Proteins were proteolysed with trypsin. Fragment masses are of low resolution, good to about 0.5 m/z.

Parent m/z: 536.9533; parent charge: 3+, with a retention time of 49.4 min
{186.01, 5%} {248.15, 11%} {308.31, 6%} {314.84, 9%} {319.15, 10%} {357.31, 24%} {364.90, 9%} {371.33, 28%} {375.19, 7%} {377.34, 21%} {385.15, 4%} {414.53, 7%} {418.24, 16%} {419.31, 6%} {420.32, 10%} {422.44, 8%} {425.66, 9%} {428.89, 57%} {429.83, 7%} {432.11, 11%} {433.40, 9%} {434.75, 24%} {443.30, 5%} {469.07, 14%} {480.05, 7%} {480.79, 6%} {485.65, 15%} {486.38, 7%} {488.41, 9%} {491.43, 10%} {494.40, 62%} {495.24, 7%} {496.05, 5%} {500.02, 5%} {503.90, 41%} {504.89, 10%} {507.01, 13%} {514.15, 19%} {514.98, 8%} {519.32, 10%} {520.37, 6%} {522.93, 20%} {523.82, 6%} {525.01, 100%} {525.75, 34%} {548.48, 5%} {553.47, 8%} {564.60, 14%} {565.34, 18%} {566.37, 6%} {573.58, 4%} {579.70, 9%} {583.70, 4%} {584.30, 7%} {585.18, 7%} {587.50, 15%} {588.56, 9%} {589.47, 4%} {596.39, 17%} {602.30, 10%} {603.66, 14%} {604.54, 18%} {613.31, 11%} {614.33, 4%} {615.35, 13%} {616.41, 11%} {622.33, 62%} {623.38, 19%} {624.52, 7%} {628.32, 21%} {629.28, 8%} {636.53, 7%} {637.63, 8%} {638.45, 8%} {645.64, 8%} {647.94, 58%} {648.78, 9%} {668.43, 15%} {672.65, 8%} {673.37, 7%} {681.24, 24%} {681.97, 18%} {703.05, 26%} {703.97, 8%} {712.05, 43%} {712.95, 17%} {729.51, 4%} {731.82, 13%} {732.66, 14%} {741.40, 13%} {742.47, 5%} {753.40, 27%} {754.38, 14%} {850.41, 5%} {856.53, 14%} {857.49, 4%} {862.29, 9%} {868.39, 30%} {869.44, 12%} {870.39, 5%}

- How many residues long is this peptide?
  It has 15 residues.

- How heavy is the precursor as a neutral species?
  1607.838 Da [(m/z − 1.00728) × 3].

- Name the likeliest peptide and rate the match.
  KVSQANIDMGFGITK - 99%

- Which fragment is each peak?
  y_2	248.15
y_4	418.24
y_5	565.34
y_6	622.33
y_7	753.40
y_7 2+	377.34
y_8	868.39
y_8 2+	434.75
y_9 2+	491.43
y_12 2+	647.94
b_4	443.30
b_6	628.32
b_6 2+	314.84
b_7	741.40
b_7 2+	371.33
b_8 2+	428.89
b_9 2+	494.40
b_10 2+	522.93
b_11 2+	596.39
b_13 2+	681.24
y_8-H2O	850.41
b_14 2+ or y_14-H2O 2+	731.82
y_4 iso1	419.31
y_5 iso1	566.37
y_6 iso1	623.38
b_6 iso1	629.28
b_7 iso1	742.47
y_7 iso1	754.38
y_8 iso1	869.44

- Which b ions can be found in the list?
  b4, b6, b7, b8, b9, b10, b11 and b13.

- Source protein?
  Protein B (P09879, Streptococcus agalactiae), residues 99 to 113; it is shared, with other genes numbering 5.

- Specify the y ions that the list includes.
  y2, y4, y5, y6, y7, y8, y9 and y12.

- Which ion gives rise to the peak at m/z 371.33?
  The peak at m/z 371.33 is the ion b_7 2+, which here means the first 7 residues (KVSQANI), charge 2+.